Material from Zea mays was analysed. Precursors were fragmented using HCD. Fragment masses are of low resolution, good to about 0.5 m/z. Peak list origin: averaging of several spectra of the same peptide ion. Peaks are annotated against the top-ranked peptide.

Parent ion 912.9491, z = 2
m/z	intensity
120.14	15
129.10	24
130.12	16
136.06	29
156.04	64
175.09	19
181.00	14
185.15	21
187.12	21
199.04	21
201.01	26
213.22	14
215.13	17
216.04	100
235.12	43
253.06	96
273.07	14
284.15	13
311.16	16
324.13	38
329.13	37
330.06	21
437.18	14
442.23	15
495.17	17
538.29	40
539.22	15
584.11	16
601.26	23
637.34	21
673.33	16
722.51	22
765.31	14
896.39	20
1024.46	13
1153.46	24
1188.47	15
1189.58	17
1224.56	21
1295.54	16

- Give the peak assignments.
  156.04,y1 +H
253.06,y2 +P
324.13,y3 +A
437.18,y4 +L
538.29,y5 +T
637.34,y6 +V
765.31,y7 +Q
896.39,y8 +M
1024.46,y9 +Q
1153.46,y10 +E
1224.56,y11 +A
1295.54,y12 +A
216.04,b2 +SQ
329.13,b3 +L
601.26,b6 +SNA
1188.47,b11
235.12,y2-H2O
199.04,b2-NH3
311.16,b3-H2O
584.11,b6-NH3
539.22,y5 M+1

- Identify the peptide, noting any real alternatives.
  SQLSNAAEQMQVTLAPH (99%)

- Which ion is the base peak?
  That peak, m/z 216.04, is b2: the first 2 residues (SQ), charge 1+.

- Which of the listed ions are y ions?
  y1, y2, y3, y4, y5, y6, y7, y8, y9, y10, y11 and y12.

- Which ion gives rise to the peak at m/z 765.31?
  For m/z 765.31, the assignment is y7: the last 7 residues (QVTLAPH), charge 1+.

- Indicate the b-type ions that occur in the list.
  b2, b3, b6 and b11.